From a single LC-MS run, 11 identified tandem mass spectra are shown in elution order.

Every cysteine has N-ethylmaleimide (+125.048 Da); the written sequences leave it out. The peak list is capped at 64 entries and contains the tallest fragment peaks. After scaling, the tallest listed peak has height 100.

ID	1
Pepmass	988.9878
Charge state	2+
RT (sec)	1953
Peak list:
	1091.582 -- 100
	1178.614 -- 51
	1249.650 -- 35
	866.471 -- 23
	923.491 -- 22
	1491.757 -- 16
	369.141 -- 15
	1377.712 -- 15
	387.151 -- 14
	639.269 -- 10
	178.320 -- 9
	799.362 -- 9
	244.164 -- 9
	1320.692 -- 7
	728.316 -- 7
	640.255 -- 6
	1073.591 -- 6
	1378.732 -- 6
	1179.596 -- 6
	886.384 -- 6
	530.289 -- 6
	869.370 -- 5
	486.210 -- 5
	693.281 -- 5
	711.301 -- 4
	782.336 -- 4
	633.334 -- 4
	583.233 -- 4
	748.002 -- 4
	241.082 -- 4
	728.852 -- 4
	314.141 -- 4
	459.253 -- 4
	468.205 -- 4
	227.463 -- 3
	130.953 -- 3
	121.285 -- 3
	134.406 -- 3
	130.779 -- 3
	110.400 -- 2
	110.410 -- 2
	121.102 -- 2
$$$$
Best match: EEQVNGAASPAGPPAAAGGTPK 99%
Chemical formula: C83H133N25O31; Bonds covered: 12 of 21; Observed mass: 1975.961 Da
Fragment ions:
1091.582: y13
1178.614: y14
1249.650: y15
866.471: y10
923.491: y11
1491.757: y18
369.141: b3-H2O
1377.712: y17
387.151: b3
639.269: b6-H2O
799.362: b8
244.164: y2
1320.692: y16
728.316: b7
640.255: b6-NH3
1073.591: y13-H2O
886.384: b9
530.289: y6
869.370: b9-NH3
486.210: b4
711.301: b7-NH3
782.336: b8-NH3
583.233: b5-NH3
241.082: b2-H2O
459.253: y5
468.205: b4-H2O

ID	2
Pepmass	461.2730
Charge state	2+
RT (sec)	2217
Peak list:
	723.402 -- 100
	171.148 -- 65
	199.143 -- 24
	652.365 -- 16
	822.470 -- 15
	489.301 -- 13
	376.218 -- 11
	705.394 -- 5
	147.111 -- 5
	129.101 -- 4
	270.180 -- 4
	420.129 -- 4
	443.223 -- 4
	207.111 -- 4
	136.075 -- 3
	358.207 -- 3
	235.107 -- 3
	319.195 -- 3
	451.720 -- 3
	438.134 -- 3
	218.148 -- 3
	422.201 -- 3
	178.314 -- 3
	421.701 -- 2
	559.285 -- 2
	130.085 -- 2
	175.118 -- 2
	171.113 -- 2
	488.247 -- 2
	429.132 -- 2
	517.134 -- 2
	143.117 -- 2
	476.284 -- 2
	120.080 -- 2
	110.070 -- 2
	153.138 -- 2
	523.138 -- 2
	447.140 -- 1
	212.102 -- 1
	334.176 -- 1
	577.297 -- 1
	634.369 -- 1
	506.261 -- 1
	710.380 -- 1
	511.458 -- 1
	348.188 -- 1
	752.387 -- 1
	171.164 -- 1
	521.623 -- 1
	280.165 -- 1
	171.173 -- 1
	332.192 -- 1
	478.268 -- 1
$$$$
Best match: VVAYLGTAK 99%
Chemical formula: C43H72N10O12; Bonds covered: 8 of 8; Observed mass: 920.531 Da
Fragment ions:
723.402: y7
171.148: a2
199.143: b2
652.365: y6
822.470: y8
489.301: y5
376.218: y4
705.394: y7-H2O
147.111: y1
129.101: y1-H2O
270.180: b3
207.111: internal-AY-CO
136.075: Imm-Y
358.207: y4-H2O
235.107: internal-AY
319.195: y3
218.148: y2
130.085: y1-NH3
171.113: internal-VA
143.117: internal-VA-CO
334.176: internal-VAY
348.188: internal-AYL

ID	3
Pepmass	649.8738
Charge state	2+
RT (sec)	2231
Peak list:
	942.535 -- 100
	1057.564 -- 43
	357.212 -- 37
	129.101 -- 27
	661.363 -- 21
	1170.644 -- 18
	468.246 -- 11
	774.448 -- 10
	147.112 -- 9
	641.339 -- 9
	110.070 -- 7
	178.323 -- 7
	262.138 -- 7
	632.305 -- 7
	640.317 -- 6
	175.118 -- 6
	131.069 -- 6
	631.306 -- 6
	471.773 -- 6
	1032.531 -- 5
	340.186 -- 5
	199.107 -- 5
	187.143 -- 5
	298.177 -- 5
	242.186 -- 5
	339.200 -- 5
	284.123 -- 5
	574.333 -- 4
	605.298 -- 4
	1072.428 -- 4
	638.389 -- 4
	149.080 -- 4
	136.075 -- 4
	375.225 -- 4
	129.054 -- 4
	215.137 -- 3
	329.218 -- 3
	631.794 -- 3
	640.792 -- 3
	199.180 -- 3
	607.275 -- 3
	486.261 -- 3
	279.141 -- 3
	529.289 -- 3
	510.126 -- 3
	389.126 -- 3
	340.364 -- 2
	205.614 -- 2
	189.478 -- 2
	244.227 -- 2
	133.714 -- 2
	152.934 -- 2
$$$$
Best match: KLDPALSATVQR 99%
Chemical formula: C56H99N17O18; Bonds covered: 7 of 11; Protein's organism: Rhodotorula toruloides; Observed mass: 1297.733 Da
Fragment ions:
942.535: y9
1057.564: y10
357.212: b3
661.363: y6
1170.644: y11
774.448: y7
175.118: y1
471.773: y9²⁺
340.186: b3-NH3
242.186: b2
339.200: b3-H2O
284.123: internal-DPA
574.333: y5
638.389: b6
329.218: a3
486.261: y4-NH3
529.289: y10²⁺

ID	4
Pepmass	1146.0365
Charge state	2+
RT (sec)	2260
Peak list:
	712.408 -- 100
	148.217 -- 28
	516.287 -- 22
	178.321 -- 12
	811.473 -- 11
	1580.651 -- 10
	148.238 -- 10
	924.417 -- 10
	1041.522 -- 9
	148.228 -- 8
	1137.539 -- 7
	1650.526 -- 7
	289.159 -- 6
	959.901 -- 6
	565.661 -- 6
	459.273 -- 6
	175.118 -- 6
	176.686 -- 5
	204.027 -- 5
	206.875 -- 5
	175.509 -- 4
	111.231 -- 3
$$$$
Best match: VTQGSGGSGSSAQM[Oxidation]NDVPVGGLNR 90%
Chemical formula: C90H151N31O37S; Bonds covered: 6 of 23; Observed mass: 2290.058 Da
Fragment ions:
712.408: y7
516.287: y5
811.473: y8
289.159: y2
459.273: y4
175.118: y1

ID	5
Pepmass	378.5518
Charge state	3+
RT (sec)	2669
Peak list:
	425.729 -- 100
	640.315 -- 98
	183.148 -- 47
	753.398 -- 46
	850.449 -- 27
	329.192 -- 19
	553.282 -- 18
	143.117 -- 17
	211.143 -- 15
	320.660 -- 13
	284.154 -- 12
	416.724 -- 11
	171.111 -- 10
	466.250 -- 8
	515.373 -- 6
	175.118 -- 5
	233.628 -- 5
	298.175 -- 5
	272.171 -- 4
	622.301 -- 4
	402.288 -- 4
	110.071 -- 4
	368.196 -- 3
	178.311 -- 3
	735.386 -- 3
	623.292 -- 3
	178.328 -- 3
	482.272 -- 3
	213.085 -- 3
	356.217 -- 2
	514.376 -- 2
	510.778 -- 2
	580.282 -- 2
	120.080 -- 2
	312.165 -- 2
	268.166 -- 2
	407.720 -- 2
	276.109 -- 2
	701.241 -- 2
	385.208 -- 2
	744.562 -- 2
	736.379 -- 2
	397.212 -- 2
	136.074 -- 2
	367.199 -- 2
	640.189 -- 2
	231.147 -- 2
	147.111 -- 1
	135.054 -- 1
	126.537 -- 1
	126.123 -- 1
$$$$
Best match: LGLPLSSHGPR 99%
Chemical formula: C50H84N16O14; Bonds covered: 10 of 10; Observed mass: 1132.634 Da
Fragment ions:
425.729: y8²⁺
640.315: y6
183.148: internal-LP-CO
753.398: y7
850.449: y8
329.192: y3
553.282: y5
143.117: a2
211.143: internal-LP
320.660: y6²⁺
284.154: y8³⁺
416.724: y8-H2O²⁺
171.111: b2
466.250: y4
175.118: y1
233.628: y4²⁺
298.175: internal-PLS
272.171: y2
622.301: y6-H2O
110.071: Imm-H
368.196: y7-H2O²⁺
735.386: y7-H2O
623.292: y6-NH3
482.272: y9²⁺
510.778: y10²⁺
312.165: y3-NH3
268.166: internal-GLP
385.208: internal-PLSS
736.379: y7-NH3

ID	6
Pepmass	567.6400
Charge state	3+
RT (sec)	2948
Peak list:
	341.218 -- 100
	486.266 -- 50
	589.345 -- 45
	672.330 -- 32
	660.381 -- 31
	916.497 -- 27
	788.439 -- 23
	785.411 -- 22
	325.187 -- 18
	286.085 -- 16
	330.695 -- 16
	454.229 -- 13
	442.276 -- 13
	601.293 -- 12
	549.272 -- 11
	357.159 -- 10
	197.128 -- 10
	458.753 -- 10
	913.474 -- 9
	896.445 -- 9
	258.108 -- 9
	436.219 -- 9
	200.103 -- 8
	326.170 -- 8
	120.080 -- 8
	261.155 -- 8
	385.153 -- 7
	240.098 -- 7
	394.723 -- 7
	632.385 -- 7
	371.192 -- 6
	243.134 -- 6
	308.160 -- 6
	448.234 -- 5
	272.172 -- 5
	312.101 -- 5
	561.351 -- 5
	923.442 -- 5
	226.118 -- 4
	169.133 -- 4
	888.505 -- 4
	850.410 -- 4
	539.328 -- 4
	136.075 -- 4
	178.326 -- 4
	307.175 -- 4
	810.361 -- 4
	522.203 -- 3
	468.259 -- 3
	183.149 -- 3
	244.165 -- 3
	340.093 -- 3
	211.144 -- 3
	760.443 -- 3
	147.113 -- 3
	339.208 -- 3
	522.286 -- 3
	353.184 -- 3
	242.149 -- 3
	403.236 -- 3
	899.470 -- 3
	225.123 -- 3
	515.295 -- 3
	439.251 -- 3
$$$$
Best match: RLTAFAQQLADPQNK 99%
Chemical formula: C74H121N23O23; Bonds covered: 10 of 14; Observed mass: 1699.898 Da
Fragment ions:
486.266: y4
589.345: b5
672.330: y6
660.381: b6
916.497: b8
788.439: b7
785.411: y7
330.695: b6²⁺
442.276: b4
601.293: y5
458.753: b8²⁺
913.474: y8
896.445: y8-NH3
200.103: internal-AQ
120.080: Imm-F
261.155: y2
394.723: b7²⁺
632.385: a6
448.234: y8-H2O²⁺
561.351: a5
226.118: internal-PQ
888.505: a8
468.259: y4-H2O
760.443: a7
147.113: y1
242.149: internal-QL
899.470: b8-NH3
515.295: b9²⁺

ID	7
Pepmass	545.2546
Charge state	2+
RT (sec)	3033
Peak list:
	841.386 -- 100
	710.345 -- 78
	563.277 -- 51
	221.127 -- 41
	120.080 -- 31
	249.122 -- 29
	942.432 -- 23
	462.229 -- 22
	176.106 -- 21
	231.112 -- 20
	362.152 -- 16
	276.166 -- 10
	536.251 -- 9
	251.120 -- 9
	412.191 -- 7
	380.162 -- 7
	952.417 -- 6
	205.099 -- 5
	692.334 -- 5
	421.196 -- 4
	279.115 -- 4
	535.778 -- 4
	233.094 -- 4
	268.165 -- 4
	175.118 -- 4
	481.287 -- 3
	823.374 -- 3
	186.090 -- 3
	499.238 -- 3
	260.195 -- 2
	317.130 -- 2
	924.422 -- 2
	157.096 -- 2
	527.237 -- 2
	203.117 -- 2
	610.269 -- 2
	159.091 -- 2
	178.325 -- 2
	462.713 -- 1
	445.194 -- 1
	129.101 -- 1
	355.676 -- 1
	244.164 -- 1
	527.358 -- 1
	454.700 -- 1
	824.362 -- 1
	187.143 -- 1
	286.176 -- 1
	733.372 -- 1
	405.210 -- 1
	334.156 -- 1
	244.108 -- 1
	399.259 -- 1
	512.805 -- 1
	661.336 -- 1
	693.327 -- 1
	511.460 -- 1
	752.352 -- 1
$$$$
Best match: FTMFTGETR 99%
Chemical formula: C48H72N12O15S; Bonds covered: 8 of 8; Observed mass: 1088.495 Da
Fragment ions:
841.386: y7
710.345: y6
563.277: y5
221.127: a2
120.080: Imm-F
249.122: b2
942.432: y8
462.229: y4
231.112: b2-H2O
362.152: b3-H2O
276.166: y2
536.251: prec-H2O²⁺
251.120: internal-MF-CO
412.191: y7-H2O²⁺
380.162: b3
205.099: internal-TM-CO
692.334: y6-H2O
421.196: y7²⁺
279.115: internal-MF
233.094: internal-TM
175.118: y1
823.374: y7-H2O
924.422: y8-H2O
610.269: b5-H2O
462.713: y8-H2O²⁺
355.676: y6²⁺
824.362: y7-NH3
405.210: y3

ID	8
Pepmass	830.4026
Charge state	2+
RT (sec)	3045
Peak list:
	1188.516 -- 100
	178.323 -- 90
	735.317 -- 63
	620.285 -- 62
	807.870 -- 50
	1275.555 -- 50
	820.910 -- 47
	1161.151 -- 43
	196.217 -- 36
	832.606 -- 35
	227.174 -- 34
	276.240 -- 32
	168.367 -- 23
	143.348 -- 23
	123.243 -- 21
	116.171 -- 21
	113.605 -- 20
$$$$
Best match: ILGTSPENIDMAENR 90%
Chemical formula: C68H114N20O26S; Bonds covered: 5 of 14; Observed mass: 1658.791 Da
Fragment ions:
1188.516: y10
735.317: y6
620.285: y5
1275.555: y11
227.174: b2

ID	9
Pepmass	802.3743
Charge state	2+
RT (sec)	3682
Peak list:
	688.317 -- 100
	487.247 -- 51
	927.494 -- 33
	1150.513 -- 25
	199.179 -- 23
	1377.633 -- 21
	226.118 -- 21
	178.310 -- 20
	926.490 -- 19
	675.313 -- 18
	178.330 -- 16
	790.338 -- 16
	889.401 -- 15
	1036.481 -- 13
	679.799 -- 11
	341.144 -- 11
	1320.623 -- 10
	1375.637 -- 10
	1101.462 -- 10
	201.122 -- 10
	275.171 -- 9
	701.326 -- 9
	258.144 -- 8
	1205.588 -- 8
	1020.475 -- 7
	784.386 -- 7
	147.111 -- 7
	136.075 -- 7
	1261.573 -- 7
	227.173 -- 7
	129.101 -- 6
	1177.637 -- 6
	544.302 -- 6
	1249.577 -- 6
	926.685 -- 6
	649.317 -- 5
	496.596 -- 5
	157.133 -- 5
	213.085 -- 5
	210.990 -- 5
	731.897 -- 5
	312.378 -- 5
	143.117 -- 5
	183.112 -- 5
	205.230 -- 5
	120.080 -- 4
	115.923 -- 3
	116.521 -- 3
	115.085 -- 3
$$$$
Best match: DLPQNFVDGMPDQK 99%
Chemical formula: C69H106N18O24S; Bonds covered: 9 of 13; Observed mass: 1602.734 Da
Fragment ions:
688.317: y12²⁺
487.247: y4
1150.513: y10
226.118: internal-PQ
675.313: y6
790.338: y7
889.401: y8
1036.481: y9
679.799: y12-NH3²⁺
341.144: internal-PDQ
1375.637: y12
201.122: a2
275.171: y2
701.326: internal-PQNFVD
258.144: y2-NH3
147.111: y1
1261.573: y11-NH3
129.101: y1-H2O
213.085: internal-PD
120.080: Imm-F

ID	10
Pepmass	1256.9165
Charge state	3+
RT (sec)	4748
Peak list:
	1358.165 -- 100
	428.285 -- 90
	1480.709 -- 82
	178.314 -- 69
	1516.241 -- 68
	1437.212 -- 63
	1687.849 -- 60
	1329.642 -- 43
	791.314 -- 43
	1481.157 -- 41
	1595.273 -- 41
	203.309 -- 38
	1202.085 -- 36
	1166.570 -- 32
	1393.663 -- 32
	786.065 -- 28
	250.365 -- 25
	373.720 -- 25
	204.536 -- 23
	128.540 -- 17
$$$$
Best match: TFSDEGTASSAGPSAASGSFAHSGPGTFVNAWDSVPAIK 90%
Chemical formula: C165H242N44O58; Bonds covered: 10 of 38; Protein's organism: Rhodotorula toruloides; Observed mass: 3767.728 Da
Fragment ions:
1358.165: y28²⁺
428.285: y4
1480.709: y31²⁺
1516.241: y32²⁺
1437.212: y30²⁺
1329.642: y27²⁺
791.314: b8-H2O
1595.273: y34²⁺
1202.085: y24²⁺
1166.570: y23²⁺
1393.663: y29²⁺

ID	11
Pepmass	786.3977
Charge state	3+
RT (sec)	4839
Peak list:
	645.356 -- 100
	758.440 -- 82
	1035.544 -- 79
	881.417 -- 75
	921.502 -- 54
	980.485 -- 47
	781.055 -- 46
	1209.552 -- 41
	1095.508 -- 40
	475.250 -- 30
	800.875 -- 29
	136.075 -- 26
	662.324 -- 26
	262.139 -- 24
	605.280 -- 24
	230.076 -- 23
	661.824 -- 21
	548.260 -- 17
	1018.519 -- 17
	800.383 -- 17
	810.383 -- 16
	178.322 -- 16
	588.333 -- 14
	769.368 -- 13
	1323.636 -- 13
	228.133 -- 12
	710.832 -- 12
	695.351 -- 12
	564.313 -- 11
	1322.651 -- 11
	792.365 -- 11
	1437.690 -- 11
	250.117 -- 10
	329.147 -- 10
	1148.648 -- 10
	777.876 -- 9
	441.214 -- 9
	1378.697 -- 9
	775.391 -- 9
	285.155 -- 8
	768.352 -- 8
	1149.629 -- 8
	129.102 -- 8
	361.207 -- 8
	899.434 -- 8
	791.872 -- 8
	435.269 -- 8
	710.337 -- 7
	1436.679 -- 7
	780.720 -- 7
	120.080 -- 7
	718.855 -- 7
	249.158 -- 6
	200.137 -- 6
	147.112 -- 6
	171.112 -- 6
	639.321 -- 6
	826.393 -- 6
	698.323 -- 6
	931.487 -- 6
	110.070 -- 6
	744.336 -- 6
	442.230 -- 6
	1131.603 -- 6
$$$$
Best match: LALHEMDAVDNLNYLGLNVDK 99%
Chemical formula: C103H165N27O34S; Bonds covered: 17 of 20; Protein's organism: Rhodotorula toruloides; Observed mass: 2356.171 Da
Fragment ions:
645.356: y6
758.440: y7
1035.544: y9
881.417: b8
921.502: y8
980.485: b9
1209.552: b11
1095.508: b10
475.250: y4
136.075: Imm-Y
662.324: b12²⁺ iso1
262.139: y2
605.280: b11²⁺
230.076: internal-DN
661.824: b12²⁺
548.260: b10²⁺
1018.519: y9-NH3
800.383: b14²⁺
810.383: b7
588.333: y5
228.133: internal-NL
710.832: b13-NH3²⁺ iso1
695.351: b6
564.313: b5
1322.651: b12
792.365: b7-H2O
1437.690: b13 iso1
329.147: internal-VDN
441.214: b8²⁺
285.155: internal-GLN
129.102: y1-H2O
361.207: y3
435.269: b4
710.337: b13-NH3²⁺
1436.679: b13
780.720: prec-NH3³⁺
200.137: internal-NL-CO
147.112: y1
171.112: internal-AV
110.070: Imm-H
442.230: internal-VDNL
1131.603: y10-NH3

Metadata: Species in the dataset: Yarrowia lipolytica and Rhodotorula toruloides. Conditions of this sample: strain: IFO0880; material: cells; method: label-free data-dependent acquisition, Orbitrap Fusion Lumos. Digestion of the proteins employed trypsin. Fragmentation | HCD.